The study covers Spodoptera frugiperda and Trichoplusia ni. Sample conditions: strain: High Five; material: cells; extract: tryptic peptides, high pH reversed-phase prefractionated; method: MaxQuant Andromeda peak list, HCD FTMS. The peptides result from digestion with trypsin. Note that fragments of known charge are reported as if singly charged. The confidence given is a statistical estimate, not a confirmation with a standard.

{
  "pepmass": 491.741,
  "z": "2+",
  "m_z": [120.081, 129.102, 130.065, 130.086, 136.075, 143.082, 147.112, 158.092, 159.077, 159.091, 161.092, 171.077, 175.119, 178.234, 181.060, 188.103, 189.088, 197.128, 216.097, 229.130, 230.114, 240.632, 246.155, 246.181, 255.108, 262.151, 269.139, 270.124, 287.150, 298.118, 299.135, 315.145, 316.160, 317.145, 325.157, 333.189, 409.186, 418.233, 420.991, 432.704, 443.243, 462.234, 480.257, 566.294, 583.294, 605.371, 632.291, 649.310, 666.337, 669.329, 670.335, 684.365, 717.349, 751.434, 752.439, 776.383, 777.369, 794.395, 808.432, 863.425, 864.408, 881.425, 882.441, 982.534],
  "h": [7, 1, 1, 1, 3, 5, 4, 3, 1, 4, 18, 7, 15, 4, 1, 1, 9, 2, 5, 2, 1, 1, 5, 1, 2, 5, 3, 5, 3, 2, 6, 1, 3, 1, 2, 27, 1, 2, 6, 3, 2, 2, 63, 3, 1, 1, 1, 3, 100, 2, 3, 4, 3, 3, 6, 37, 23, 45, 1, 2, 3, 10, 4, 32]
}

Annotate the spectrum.
y1	175.12
y2	246.16
y3	333.19
y4	480.26
y4²⁺	240.63
y5	666.34
y6	794.40
y7	881.43
b2	189.09
b3	317.15
y1-NH3	158.09
y2-NH3	229.13
y3-NH3	316.16
y5-NH3	649.31
y5-NH3²⁺	325.16
y6-H2O	776.38
y6-NH3	777.37
y7-H2O	863.43
y7-NH3	864.41
y7-NH3²⁺	432.70
b2-H2O	171.08
b3-H2O	299.14
a2	161.09
internal SA	159.08
internal SQ-CO	188.10
internal SQ	216.10
internal QW-CO	287.15
internal QW	315.15
imm(F)	120.08
imm(W)	159.09

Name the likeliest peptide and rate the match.
TSQWFSAR - almost certain, 99%

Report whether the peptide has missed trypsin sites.
Missed cleavages: none.